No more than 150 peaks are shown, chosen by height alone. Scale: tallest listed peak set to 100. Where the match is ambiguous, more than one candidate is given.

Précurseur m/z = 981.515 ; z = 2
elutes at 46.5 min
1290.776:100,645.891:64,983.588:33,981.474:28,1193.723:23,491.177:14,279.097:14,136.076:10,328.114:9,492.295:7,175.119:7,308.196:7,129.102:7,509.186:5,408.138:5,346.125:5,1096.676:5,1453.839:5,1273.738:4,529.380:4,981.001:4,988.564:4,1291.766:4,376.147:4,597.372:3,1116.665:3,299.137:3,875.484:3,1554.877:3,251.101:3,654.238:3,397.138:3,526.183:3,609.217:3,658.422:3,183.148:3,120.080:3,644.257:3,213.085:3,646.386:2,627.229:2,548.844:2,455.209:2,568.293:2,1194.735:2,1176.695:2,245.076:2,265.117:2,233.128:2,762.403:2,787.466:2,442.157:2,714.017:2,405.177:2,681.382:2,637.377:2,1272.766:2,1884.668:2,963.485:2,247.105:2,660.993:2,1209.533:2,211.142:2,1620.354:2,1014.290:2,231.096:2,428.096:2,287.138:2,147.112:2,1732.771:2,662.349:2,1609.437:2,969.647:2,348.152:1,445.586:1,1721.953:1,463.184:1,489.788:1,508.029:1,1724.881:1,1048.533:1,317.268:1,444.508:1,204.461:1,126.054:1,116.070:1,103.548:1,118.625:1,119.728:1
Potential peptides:
- YDETYPPLPVEEIIKR, 0.99
Modified residues: none; Elemental formula: C91H140N20O28; Calculated mass: 1961.0146 Da; Intensity explained: 74%; Cleavages seen: 11 of 15; Measured neutral mass: 1961.015 Da; Residues the ladder does not order: Y1-D2, P9-V10, I13-K15
Peak assignments: 1290.776: y11+ | 645.891: y11++ | 983.588: y8+ | 1193.723: y10+ | 491.177: b4-H2O+ | 279.097: b2+ | 136.076: imm. Y | 328.114: int(DET-H2O) | 492.295: y8++ | 175.119: y1+ | 308.196: int(PPL) | 509.186: b4+ | 408.138: b3+ | 346.125: int(DET) | 1096.676: y9+ | 1453.839: y12+ | 1273.738: y11-NH3+ | 529.380: y4+ | 597.372: y10++ | 1554.877: y13+ | 251.101: a2+ | 654.238: b5-H2O+ | 658.422: y5+ | 183.148: int(PL-CO) | 213.085: int(ET-H2O) | 548.844: y9++ | 455.209: int(PVEE) | 568.293: int(PVEEI) | 1194.735: y10+ 13C | 1176.695: y10-NH3+ | 245.076: int(DE) | 265.117: int(TY) | 787.466: y6+ | 681.382: int(PVEEII) | 637.377: y11-NH3++ | 1272.766: y11-H2O+ | 247.105: int(TY-H2O) | 211.142: int(PL) | 231.096: int(ET)

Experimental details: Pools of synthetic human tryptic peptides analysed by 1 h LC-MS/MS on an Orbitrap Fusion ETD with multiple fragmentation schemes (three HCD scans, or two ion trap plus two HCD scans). Spectra were acquired by HCD fragmentation. These are synthetic peptides, not a digest.